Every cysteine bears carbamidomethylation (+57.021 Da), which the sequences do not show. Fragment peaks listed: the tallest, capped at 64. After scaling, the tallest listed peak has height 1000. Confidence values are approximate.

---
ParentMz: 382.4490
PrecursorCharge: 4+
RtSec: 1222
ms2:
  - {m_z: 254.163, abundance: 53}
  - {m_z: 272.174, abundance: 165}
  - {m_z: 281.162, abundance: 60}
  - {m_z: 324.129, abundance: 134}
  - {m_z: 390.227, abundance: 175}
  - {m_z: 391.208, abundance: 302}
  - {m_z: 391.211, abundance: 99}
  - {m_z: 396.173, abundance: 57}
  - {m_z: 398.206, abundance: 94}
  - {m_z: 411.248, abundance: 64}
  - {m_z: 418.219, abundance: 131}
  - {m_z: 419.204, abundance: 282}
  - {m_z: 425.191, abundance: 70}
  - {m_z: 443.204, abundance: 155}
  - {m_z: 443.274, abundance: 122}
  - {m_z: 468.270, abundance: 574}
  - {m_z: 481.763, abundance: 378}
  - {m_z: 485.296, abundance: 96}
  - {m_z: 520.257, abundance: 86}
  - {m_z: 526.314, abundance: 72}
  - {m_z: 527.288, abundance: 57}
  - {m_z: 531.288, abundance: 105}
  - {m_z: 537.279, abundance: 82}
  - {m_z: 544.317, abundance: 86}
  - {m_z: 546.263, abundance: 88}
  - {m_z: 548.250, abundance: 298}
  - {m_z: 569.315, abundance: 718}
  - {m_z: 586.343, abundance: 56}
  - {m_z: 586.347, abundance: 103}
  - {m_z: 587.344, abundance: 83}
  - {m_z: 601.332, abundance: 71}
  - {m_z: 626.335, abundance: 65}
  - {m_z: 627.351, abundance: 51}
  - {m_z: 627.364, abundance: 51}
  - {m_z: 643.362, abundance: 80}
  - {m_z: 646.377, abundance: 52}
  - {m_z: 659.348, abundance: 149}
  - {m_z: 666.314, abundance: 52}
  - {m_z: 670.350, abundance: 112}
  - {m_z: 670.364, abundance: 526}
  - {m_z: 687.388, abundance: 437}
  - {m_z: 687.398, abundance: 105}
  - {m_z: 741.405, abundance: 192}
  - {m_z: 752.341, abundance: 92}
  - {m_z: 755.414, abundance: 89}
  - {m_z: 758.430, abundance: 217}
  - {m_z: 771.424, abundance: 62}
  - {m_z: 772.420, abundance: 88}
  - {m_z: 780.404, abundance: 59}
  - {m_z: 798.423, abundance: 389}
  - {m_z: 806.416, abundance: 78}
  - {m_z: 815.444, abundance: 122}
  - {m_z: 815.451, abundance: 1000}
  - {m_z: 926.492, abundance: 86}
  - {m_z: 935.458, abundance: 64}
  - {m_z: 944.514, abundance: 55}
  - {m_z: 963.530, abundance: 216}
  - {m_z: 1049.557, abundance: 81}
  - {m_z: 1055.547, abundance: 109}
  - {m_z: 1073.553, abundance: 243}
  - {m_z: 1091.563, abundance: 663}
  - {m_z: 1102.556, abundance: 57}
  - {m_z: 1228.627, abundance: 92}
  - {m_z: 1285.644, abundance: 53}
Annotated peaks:
- y2+, 272.174
- y4+, 485.296
- y5+, 586.343
- y6+, 687.388
- y7+, 758.430
- y8+, 815.451
- y9++, 481.763
- y10+, 1091.563
- y11+, 1228.627
- y12+, 1285.644
- y2-H2O+, 254.163
- y3-NH3+, 411.248
- y4-NH3+, 468.270
- y5-NH3+, 569.315
- y6-NH3+, 670.364
- y7-NH3+, 741.405
- y8-NH3+, 798.423
- y9-H2O+, 944.514
- y10-H2O+, 1073.553
- y10-H2O++, 537.279
- b3-H2O+, 281.162
- b4-H2O+, 418.219
- b5-NH3+, 548.250
- b7-NH3+, 752.341
- int GHE, 324.129
Interpretation: QIGHEFGATTGRPR (99%)
Modifications: none | Molecular formula: C65H103N23O20 | Calculated monoisotopic mass: 1525.7750 Da | Precursor mass error: -5.3 ppm | Backbone bonds with an ion: 10 of 13 | Organism: Chryseobacterium nematophagum | Residues the ladder does not order: Q1-I2, G11-R12, P13-R14

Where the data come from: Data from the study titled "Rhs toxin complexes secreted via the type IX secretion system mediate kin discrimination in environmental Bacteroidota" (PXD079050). organism=Chryseobacterium nematophagum. Experimental condition: material: culture supernatant (secreted proteins); time: overnight culture; extract: TCA precipitation. Cleavage enzyme: trypsin. Data acquired on timsTOF HT.